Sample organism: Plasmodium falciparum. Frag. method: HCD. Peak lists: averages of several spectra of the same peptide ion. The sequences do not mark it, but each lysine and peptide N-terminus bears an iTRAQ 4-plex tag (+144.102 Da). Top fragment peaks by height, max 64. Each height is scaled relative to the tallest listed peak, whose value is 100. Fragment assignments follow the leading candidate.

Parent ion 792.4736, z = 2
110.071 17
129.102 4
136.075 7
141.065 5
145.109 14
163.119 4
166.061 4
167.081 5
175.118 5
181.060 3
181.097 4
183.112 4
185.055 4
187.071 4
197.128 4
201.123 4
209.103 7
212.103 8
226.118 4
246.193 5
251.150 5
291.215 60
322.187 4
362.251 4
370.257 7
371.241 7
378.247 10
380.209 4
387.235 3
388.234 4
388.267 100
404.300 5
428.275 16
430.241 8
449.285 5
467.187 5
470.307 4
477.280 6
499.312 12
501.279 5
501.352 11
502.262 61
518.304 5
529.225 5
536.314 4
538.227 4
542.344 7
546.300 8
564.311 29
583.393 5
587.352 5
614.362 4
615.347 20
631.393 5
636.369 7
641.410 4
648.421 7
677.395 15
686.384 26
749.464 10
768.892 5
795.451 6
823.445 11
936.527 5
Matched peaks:
ion	m/z
y1+	291.22
y2+	388.27
y3+	501.35
y4+	648.42
b2+	387.24
b3+	502.26
b4+	615.35
b5+	686.38
b6+	823.45
b7+	936.53
y2-H2O+	370.26
y2-NH3+	371.24
y4-NH3+	631.39
a4+	587.35
a6+	795.45
int. AH	209.10
int. HL	251.15
int. IAH	322.19
Imm-H	110.07
tag ion	145.11
First choice: LEDIAHLFLPK - confident, 99%
Backbone bonds with an ion: 9 of 10
Residues the ladder does not order: L1-E2